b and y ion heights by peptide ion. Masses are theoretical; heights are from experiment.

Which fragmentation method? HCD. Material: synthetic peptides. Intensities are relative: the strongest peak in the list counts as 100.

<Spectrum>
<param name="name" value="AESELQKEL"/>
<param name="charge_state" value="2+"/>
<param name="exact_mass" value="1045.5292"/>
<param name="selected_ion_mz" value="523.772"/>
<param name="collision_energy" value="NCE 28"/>
<mass_to_charge>132.10 201.09 261.14 288.12 315.69 389.24 393.70 417.16 423.73 458.22 488.25 517.30 530.25 630.38 658.30 759.42 786.40 846.46 915.44 975.50</mass_to_charge>
<i>23 81 4 11 2 38 2 10 7 16 2 23 8 35 6 14 5 100 26 4</i>
<label>"y1" "b2" "y2" "b3" "y5(2+)" "y3" "b7(2+)" "b4" "y7(2+)" "b8(2+)" "y8(2+)" "y4" "b5" "y5" "b6" "y6" "b7" "y7" "b8" "y8"</label>
</Spectrum>

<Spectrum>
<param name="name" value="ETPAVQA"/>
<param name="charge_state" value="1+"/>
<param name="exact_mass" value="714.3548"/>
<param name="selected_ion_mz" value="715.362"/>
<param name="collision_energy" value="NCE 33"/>
<mass_to_charge>218.11 231.10 317.18 328.15 399.19 485.27 498.26 626.31</mass_to_charge>
<i>43 9 31 5 40 100 20 4</i>
<label>"y2" "b2" "y3" "b3" "b4" "y5" "b5" "b6"</label>
</Spectrum>

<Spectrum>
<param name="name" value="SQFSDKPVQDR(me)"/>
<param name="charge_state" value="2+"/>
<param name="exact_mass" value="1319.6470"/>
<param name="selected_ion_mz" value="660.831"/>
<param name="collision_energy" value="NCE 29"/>
<mass_to_charge>189.13 216.10 304.16 363.17 378.72 432.22 450.20 479.75 531.29 553.29 565.23 617.31 628.34 693.32 756.44 871.46 958.50 1105.56 1132.53</mass_to_charge>
<i>23 73 2 21 9 2 3 17 2 66 13 8 100 5 40 27 52 53 13</i>
<label>"y1" "b2" "y2" "b3" "y6(2+)" "y3" "b4" "y8(2+)" "y4" "y9(2+)" "b5" "y10(2+)" "y5" "b6" "y6" "y7" "y8" "y9" "b10"</label>
</Spectrum>

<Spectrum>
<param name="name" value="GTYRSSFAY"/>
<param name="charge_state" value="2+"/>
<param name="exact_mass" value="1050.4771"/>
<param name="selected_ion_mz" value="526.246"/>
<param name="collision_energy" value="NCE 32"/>
<mass_to_charge>159.08 182.08 253.12 478.24 565.27 652.30 730.35 799.37 870.41 893.42</mass_to_charge>
<i>3 100 25 9 2 15 3 65 74 10</i>
<label>"b2" "y1" "y2" "b4" "b5" "b6" "y6" "b7" "b8" "y7"</label>
</Spectrum>

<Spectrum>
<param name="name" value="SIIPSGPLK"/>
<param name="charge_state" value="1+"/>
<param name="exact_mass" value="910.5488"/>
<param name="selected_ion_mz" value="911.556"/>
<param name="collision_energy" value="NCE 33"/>
<mass_to_charge>147.11 201.12 260.20 314.21 357.25 414.27 501.30 598.36 711.44</mass_to_charge>
<i>4 10 2 3 16 22 10 100 11</i>
<label>"y1" "b2" "y2" "b3" "y3" "y4" "y5" "y6" "y7"</label>
</Spectrum>

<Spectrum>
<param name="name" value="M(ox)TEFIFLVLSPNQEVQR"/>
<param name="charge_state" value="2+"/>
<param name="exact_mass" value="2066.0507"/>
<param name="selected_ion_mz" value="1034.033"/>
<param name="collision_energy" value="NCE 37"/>
<mass_to_charge>175.12 249.09 303.18 378.13 402.25 525.20 531.29 638.29 659.35 773.39 785.35 870.44 898.44 957.47 960.51 1070.56 1169.63 1282.71 1429.78 1542.86 1689.93</mass_to_charge>
<i>25 81 10 45 16 33 6 12 6 5 5 74 4 100 4 98 68 49 72 16 10</i>
<label>"y1" "b2" "y2" "b3" "y3" "b4" "y4" "b5" "y5" "y6" "b6" "y7" "b7" "y8" "y16(2+)" "y9" "y10" "y11" "y12" "y13" "y14"</label>
</Spectrum>

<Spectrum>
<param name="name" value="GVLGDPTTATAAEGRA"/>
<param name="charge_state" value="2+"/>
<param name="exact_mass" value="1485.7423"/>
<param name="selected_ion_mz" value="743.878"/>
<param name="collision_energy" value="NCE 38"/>
<mass_to_charge>157.10 270.18 327.20 442.23 503.26 574.29 675.34 746.38 847.43 948.47 1045.53 1217.58 1330.66</mass_to_charge>
<i>16 6 4 3 7 15 25 24 32 21 100 13 3</i>
<label>"b2" "b3" "b4" "b5" "y5" "y6" "y7" "y8" "y9" "y10" "y11" "y13" "y14"</label>
</Spectrum>

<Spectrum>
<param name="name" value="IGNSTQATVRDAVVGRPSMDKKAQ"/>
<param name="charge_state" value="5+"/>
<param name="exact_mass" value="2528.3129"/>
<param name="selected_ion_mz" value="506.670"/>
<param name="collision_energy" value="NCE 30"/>
<mass_to_charge>147.08 171.11 218.11 237.66 285.16 346.21 372.19 406.22 452.73 474.30 553.30 559.29 572.29 586.32 589.33 603.99 608.83 620.00 643.68 658.36 686.37 693.88 720.05 720.37 749.06 751.39 904.46</mass_to_charge>
<i>75 31 34 3 8 14 3 2 4 19 23 13 4 21 13 4 24 48 100 8 77 7 29 42 41 4 7</i>
<label>"y1" "b2" "y2" "y4(2+)" "b3" "y3" "b4" "y11(3+)" "y8(2+)" "y4" "y15(3+)" "y10(2+)" "b11(2+)" "y16(3+)" "y5" "b18(3+)" "y11(2+)" "y17(3+)" "y18(3+)" "y12(2+)" "y19(3+)" "y13(2+)" "y20(3+)" "y6" "y21(3+)" "y14(2+)" "y8"</label>
</Spectrum>

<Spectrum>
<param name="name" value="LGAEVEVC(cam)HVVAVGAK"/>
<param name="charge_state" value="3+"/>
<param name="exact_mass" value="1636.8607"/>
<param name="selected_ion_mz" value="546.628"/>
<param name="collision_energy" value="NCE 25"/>
<mass_to_charge>147.11 171.11 242.15 275.17 371.19 374.24 390.74 445.28 470.26 470.76 520.29 544.35 584.81 597.30 599.30 634.34 643.41 698.87 710.87 734.38 762.90 780.47 940.50</mass_to_charge>
<i>4 18 8 4 7 1 1 3 3 4 8 4 20 1 1 36 4 30 14 43 100 3 4</i>
<label>"y1" "b2" "b3" "y3" "b4" "y4" "y8(2+)" "y5" "b5" "y9(2+)" "y10(2+)" "y6" "y11(2+)" "b11(2+)" "b6" "y12(2+)" "y7" "y13(2+)" "b14(2+)" "y14(2+)" "y15(2+)" "y8" "y9"</label>
</Spectrum>

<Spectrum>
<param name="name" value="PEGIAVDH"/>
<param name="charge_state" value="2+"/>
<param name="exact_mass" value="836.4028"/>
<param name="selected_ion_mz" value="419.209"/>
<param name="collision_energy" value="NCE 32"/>
<mass_to_charge>156.08 227.10 271.10 284.12 370.17 397.21 441.21 468.25 554.29 611.31 740.36</mass_to_charge>
<i>100 30 97 30 23 6 34 7 4 32 25</i>
<label>"y1" "b2" "y2" "b3" "y3" "b4" "y4" "b5" "y5" "y6" "y7"</label>
</Spectrum>

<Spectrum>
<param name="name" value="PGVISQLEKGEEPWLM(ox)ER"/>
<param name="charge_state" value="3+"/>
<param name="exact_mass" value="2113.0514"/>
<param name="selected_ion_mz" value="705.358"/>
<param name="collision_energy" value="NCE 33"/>
<mass_to_charge>155.08 175.12 254.15 304.16 367.23 424.21 451.20 454.27 505.29 564.28 569.81 582.32 634.33 645.81 682.86 695.41 710.33 750.36 766.87 824.45 830.90 847.41 874.42 930.96 952.55 976.46 980.50 1009.01 1105.50 1138.61 1162.52 1267.65 1290.61 1419.66 1532.74</mass_to_charge>
<i>97 13 100 6 20 24 10 5 2 20 3 11 4 14 2 6 4 14 6 7 3 54 21 15 2 12 4 15 5 3 30 5 9 7 3</i>
<label>"b2" "y1" "b3" "y2" "b4" "y6(2+)" "y3" "b5" "b10(2+)" "y4" "b11(2+)" "b6" "b12(2+)" "y10(2+)" "b13(2+)" "b7" "y11(2+)" "y5" "y12(2+)" "b8" "y13(2+)" "y6" "y14(2+)" "y15(2+)" "b9" "y7" "y16(2+)" "y17(2+)" "y8" "b11" "y9" "b12" "y10" "y11" "y12"</label>
</Spectrum>